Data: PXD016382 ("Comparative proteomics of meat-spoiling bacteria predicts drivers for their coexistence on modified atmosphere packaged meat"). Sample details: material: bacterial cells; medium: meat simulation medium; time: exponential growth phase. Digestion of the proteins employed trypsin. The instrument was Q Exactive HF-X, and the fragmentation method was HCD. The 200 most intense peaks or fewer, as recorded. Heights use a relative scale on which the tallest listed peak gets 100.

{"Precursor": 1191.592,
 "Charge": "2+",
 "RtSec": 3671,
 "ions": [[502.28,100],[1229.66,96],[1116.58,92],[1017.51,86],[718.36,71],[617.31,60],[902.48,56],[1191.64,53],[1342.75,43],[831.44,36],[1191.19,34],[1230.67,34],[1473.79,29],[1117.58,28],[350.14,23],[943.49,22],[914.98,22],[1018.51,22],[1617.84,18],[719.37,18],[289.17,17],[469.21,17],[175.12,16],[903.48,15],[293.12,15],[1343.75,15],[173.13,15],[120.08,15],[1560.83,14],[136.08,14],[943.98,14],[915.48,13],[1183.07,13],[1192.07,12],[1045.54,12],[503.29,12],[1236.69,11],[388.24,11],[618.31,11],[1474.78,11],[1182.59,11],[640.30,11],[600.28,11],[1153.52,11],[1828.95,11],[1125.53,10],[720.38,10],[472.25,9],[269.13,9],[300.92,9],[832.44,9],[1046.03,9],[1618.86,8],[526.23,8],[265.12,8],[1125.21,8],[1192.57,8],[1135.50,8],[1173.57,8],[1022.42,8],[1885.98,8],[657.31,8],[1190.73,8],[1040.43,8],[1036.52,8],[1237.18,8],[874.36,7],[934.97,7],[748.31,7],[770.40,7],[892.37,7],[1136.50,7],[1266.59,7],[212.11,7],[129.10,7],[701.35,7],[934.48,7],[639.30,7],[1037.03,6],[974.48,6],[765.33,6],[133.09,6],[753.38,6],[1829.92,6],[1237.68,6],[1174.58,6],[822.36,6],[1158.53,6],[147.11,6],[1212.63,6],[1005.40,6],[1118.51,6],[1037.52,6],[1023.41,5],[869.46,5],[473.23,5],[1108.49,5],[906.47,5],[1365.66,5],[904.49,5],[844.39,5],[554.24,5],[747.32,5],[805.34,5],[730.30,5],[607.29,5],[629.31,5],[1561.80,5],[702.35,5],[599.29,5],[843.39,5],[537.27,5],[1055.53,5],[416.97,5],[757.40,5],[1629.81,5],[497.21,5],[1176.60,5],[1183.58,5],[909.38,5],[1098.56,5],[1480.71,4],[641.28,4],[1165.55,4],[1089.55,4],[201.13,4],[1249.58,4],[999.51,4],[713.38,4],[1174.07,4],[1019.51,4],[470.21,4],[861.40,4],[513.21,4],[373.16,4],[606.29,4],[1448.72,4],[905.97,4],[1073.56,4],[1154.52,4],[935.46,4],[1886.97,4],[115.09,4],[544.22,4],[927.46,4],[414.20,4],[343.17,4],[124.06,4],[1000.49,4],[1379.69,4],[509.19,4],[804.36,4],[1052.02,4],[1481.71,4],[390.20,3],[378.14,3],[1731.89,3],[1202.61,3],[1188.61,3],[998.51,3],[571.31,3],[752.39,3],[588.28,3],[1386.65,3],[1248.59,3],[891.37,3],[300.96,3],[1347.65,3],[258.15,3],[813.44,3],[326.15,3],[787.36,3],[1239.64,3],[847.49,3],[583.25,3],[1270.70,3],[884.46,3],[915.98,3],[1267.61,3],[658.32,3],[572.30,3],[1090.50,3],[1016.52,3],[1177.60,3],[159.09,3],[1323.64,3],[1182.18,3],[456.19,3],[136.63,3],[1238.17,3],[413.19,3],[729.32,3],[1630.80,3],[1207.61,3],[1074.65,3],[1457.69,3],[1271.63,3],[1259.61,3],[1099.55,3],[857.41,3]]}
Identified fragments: [(175.12, "y1"), (289.17, "y2"), (388.24, "y3"), (502.28, "y4"), (617.31, "y5"), (718.36, "y6"), (831.44, "y7"), (902.48, "y8"), (1017.51, "y9"), (1116.58, "y10"), (1229.66, "y11"), (1342.75, "y12"), (1473.79, "y13"), (1560.83, "y14"), (1617.84, "y15"), (1731.89, "y16"), (1828.95, "y17"), (914.98, "y17++"), (1885.98, "y18"), (943.49, "y18++"), (1045.54, "y20++"), (293.12, "b2"), (350.14, "b3"), (497.21, "b4"), (554.24, "b5"), (765.33, "b7"), (822.36, "b8"), (909.38, "b9"), (1040.43, "b10"), (1153.52, "b11"), (1266.59, "b12"), (1365.66, "b13"), (600.28, "y5-NH3"), (999.51, "y9-H2O"), (1000.49, "y9-NH3"), (1098.56, "y10-H2O"), (1212.63, "y11-NH3"), (905.97, "y17-H2O++"), (906.47, "y17-NH3++"), (934.48, "y18-H2O++"), (1036.52, "y20-H2O++"), (747.32, "b7-H2O"), (748.31, "b7-NH3"), (891.37, "b9-H2O"), (892.37, "b9-NH3"), (1022.42, "b10-H2O"), (1135.50, "b11-H2O"), (1248.59, "b12-H2O"), (1249.58, "b12-NH3"), (1347.65, "b13-H2O"), (265.12, "a2"), (469.21, "a4"), (1182.59, "precursor-H2O++"), (1183.07, "precursor-NH3++"), (212.11, "int PN"), (269.13, "int GPN"), (326.15, "int GPNG"), (120.08, "imm F"), (136.08, "imm Y"), (470.21, "a4 isotope"), (503.29, "y4 isotope"), (618.31, "y5 isotope"), (719.37, "y6 isotope"), (832.44, "y7 isotope"), (903.48, "y8 isotope"), (904.49, "y8 2nd isotope"), (915.48, "y17++ isotope"), (915.98, "y17++ 2nd isotope"), (934.97, "y18-H2O++ isotope"), (1018.51, "y9 isotope"), (1019.51, "y9 2nd isotope"), (1037.03, "y20-H2O++ isotope"), (1099.55, "y10-H2O isotope"), (1117.58, "y10 isotope"), (1136.50, "b11-H2O isotope"), (1154.52, "b11 isotope"), (1183.58, "precursor-NH3++ isotope"), (1230.67, "y11 isotope"), (1343.75, "y12 isotope")]
Proposed peptide: YEGFGPNGSMIIVDALTN(deam)NVNR
Match confidence: 0.95
Chemical formula: C103H160N28O35S
Calculated monoisotopic mass: 2381.1322 Da
Share of listed intensity explained: 66%
Bond coverage: 20 of 21
Measured neutral mass: 2381.169 Da
Order not shown by the fragments: Y1-E2